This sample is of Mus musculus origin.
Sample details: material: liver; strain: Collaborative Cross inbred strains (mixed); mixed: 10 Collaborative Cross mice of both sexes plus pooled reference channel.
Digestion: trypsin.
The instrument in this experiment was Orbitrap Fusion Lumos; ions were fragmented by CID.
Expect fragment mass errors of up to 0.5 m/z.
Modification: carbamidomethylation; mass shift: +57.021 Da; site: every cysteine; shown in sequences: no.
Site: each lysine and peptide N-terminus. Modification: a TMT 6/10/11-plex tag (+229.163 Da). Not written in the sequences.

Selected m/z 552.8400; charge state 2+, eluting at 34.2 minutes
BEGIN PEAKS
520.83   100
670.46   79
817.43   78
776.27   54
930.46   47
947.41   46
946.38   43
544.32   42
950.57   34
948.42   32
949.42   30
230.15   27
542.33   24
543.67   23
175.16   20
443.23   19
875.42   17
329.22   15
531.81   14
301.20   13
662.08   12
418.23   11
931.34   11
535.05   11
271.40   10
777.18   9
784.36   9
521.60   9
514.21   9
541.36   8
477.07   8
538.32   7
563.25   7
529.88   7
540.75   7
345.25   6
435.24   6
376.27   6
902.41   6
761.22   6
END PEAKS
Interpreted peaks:
m/z 175.16: y(1)
m/z 301.20: a(1)
m/z 329.22: b(1)
m/z 418.23: y(3)-NH3
m/z 435.24: y(3)
m/z 443.23: b(2)
m/z 514.21: a(3)
m/z 542.33: b(3)
m/z 543.67: parent-H2O^2+
m/z 563.25: y(4)
m/z 670.46: b(4)
m/z 776.27: y(6)
m/z 777.18: y(6) isotope
m/z 817.43: b(5)
m/z 902.41: a(6)
m/z 930.46: b(6)
m/z 931.34: b(6) isotope
Candidate peptides:
1. VNVQFLR (firm, 99%)
Theoretical neutral mass: 1103.6654 Da
Mass error: +0.0 ppm
Bonds covered: 6 of 6
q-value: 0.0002
Protein's organism: Mus musculus
Precursor neutral mass: 1103.665 Da